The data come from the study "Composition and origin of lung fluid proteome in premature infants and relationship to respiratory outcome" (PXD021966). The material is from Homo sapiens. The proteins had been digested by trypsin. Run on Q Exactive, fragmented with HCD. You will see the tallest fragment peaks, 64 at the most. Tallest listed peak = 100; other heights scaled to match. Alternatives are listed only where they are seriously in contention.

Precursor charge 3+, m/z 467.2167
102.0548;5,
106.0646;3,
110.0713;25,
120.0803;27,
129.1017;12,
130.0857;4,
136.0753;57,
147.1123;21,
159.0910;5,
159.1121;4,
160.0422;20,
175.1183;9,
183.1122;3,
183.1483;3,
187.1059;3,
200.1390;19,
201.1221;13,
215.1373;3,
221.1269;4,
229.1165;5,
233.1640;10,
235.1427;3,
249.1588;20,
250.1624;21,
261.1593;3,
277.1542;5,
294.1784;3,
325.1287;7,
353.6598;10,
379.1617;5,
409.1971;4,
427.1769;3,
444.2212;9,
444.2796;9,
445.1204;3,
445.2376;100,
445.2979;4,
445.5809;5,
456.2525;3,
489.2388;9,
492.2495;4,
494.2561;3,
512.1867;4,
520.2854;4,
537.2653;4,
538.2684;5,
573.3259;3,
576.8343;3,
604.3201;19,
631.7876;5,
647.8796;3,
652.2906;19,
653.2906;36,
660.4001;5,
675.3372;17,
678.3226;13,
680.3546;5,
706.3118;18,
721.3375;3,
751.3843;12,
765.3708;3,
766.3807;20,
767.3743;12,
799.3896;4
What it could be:
1. HC[Carbamidomethyl]DVHFGLVC[Carbamidomethyl]R	75%
2. something else	25%
Ions assigned:
  110.0713 imm H
  120.0803 imm F
  175.1183 y1
  325.1287 b5^2
  427.1769 b7^2
  494.2561 y8^2
  512.1867 b4
  604.3201 y5
  631.7876 y10^2
  751.3843 y6